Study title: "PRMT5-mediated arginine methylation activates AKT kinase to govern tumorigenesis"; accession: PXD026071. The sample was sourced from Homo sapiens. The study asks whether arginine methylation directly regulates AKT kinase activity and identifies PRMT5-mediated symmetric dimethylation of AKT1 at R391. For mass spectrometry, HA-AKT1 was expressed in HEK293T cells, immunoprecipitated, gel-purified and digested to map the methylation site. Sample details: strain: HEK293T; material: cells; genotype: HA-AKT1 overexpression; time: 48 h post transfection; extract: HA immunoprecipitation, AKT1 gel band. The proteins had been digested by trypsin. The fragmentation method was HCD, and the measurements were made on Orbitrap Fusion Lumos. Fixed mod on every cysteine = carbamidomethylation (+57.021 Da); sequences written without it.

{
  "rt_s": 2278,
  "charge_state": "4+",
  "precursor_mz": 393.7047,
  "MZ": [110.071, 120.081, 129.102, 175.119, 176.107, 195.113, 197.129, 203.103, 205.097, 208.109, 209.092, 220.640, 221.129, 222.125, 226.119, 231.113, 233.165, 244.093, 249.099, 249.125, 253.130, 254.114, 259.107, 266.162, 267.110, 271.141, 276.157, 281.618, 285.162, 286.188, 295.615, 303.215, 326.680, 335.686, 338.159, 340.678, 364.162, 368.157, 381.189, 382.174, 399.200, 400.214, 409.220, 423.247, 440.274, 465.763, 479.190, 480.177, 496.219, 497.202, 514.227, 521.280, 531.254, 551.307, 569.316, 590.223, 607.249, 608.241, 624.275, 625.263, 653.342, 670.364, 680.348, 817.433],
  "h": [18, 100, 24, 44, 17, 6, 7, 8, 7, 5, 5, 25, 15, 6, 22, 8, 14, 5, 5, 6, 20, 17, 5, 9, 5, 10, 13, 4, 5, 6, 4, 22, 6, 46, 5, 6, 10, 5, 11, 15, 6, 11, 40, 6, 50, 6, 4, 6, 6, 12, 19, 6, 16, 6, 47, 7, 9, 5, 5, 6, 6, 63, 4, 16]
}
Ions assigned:
- 175.12: y1 +R
- 303.22: y2 +K
- 440.27: y3 +H
- 220.64: y3 2+
- 569.32: y4 +E
- 285.16: y4 2+
- 670.36: y5 +T
- 335.69: y5 2+
- 817.43: y6 +F
- 409.22: y6 2+
- 465.76: y7 2+ +L
- 271.14: b2 +(fo)-NK
- 399.20: b3 +Q
- 514.23: b4 +D
- 286.19: y2-NH3
- 423.25: y3-NH3
- 551.31: y4-H2O
- 276.16: y4-H2O 2+
- 653.34: y5-NH3
- 326.68: y5-H2O 2+
- 400.21: y6-H2O 2+
- 521.28: y8-NH3 2+
- 253.13: b2-H2O
- 254.11: b2-NH3
- 381.19: b3-H2O
- 382.17: b3-NH3
- 496.22: b4-H2O
- 497.20: b4-NH3
- 624.28: b5-H2O
- 625.26: b5-NH3
- 221.13: internal FT-CO
- 231.11: internal FT-H2O
- 244.09: internal QD
- 249.10: internal EH-H2O
- 249.13: internal FT
- 266.16: internal HK
- 267.11: internal EH
- 368.16: internal TEH
- 110.07: H immonium
- 120.08: F immonium
Rank 1: (fo)-NKQDQLFTEHKR
How sure: very likely
Theoretical neutral mass: 1570.7852 Da
Explained intensity: 78%
Bonds covered: 10 of 11
Observed mass: 1570.790 Da
Order taken from the database: N1-K2